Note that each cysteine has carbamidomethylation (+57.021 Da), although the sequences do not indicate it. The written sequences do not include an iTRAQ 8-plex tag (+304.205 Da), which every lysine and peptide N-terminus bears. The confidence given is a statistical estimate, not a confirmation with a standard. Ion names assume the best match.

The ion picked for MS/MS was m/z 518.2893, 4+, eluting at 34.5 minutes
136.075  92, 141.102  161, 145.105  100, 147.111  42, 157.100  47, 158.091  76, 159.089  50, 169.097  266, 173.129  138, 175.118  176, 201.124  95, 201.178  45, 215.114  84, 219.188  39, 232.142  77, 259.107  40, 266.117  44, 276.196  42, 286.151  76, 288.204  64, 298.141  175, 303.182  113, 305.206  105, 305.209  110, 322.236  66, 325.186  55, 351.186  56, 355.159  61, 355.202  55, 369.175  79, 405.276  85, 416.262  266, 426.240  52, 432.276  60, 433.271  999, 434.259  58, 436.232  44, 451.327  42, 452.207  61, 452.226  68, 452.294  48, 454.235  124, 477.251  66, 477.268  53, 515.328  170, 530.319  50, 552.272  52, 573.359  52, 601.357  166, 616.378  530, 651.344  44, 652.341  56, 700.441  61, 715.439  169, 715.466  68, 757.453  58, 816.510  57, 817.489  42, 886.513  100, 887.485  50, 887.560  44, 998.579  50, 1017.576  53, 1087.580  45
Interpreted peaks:
* 175.118 = y1 +R
* 232.142 = y2 +G
* 303.182 = y3 +A
* 416.262 = y4 +L
* 515.328 = y5 +V
* 616.378 = y6 +T
* 715.439 = y7 +V
* 816.510 = y8 +T
* 433.271 = b1 +Q
* 530.319 = b2 +P
* 601.357 = b3 +A
* 700.441 = b4 +V
* 757.453 = b5 +G
* 158.091 = y1-NH3
* 215.114 = y2-NH3
* 286.151 = y3-NH3
* 998.579 = y10-H2O
* 405.276 = a1
* 573.359 = a3
* 141.102 = internal-PA-CO
* 169.097 = internal-PA
* 173.129 = internal-TV-CO
* 201.124 = internal-TV
* 298.141 = internal-EPA
* 325.186 = internal-PAVG
* 355.159 = internal-GEPA
* 369.175 = internal-PAEA
Leading candidate: QPAVGEPAEATVTVLAGR, secure
Mods: only the fixed ones | Calculated monoisotopic mass: 2069.1424 Da | Mass error: -6.9 ppm | Cleavages seen: 13 of 17 | Order taken from the database: E6-A10

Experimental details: Sample: Felis catus. Recorded for this sample: time: 7 days post-infection. Proteins were proteolysed with trypsin. What were the spectra measured on? TripleTOF 5600.